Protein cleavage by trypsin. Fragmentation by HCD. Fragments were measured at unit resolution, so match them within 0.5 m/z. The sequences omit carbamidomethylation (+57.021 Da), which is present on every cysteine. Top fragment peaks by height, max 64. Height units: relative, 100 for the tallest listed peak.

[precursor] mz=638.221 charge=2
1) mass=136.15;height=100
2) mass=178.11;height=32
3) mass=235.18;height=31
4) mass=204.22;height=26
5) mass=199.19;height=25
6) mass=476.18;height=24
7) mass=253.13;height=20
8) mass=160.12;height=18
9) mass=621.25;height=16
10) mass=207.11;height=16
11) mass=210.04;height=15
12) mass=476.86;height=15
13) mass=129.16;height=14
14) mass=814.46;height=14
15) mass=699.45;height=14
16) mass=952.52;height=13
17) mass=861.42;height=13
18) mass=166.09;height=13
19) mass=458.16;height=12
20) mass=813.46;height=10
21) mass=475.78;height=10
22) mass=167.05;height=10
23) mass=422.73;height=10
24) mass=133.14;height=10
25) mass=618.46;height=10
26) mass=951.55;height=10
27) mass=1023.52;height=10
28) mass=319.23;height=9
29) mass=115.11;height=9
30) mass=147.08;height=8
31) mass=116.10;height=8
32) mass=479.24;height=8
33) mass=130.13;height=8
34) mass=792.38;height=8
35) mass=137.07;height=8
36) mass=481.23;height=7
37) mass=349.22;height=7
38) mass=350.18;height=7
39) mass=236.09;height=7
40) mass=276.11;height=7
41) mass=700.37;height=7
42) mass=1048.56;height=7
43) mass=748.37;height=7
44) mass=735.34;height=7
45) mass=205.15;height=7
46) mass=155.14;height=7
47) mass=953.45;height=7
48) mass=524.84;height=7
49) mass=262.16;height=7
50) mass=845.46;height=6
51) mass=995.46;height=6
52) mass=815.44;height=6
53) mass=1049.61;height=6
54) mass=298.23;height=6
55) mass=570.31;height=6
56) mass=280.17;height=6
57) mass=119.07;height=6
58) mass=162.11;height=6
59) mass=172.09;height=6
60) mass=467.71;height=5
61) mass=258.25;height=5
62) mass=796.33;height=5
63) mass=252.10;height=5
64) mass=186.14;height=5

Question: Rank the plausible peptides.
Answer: HCCYNGCAYA, secure, 99%

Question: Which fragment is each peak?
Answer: imm. Y = 136.15; y2-H2O+ = 235.18; y2+ = 253.13; b2-H2O+ = 280.17; b2+ = 298.23; b3+ = 458.16; b7++ = 476.86; b4+ = 621.25; b5+ = 735.34; b6+ = 792.38; b7+ = 952.52; b7+ isotope = 953.45; a8+ = 995.46; b8+ = 1023.52

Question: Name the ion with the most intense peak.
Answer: m/z 136.15 is due to imm. Y, that is, the immonium ion of tyrosine.

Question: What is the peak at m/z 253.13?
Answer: m/z 253.13: y2+, the last 2 residues (YA), charge 1+.

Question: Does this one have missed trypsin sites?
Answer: None.

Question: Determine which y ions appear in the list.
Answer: y2.